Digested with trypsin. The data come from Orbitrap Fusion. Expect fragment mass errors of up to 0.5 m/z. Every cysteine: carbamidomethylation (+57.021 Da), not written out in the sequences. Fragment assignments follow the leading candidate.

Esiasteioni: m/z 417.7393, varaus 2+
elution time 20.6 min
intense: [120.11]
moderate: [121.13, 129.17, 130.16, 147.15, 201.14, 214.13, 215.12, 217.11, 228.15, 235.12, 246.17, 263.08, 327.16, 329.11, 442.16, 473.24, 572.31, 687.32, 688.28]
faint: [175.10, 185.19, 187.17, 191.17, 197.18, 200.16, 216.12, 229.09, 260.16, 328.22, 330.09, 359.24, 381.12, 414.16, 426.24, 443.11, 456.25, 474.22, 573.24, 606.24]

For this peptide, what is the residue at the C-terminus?
K (lysine).

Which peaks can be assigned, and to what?
  147.15 y(1) +K
  246.17 y(2) +V
  359.24 y(3) +L
  473.24 y(4) +N
  572.31 y(5) +V
  687.32 y(6) +D
  263.08 b(2) +FD
  688.28 b(6)
  228.15 y(2)-H2O
  456.25 y(4)-NH3
  235.12 a(2)
  474.22 y(4) isotope
  573.24 y(5) isotope

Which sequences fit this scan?
FDVNLVK (0.99)

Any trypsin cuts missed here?
No, none.

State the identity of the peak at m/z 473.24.
The identity of the m/z 473.24 peak is y(4): the last 4 residues (NLVK), charge 1+.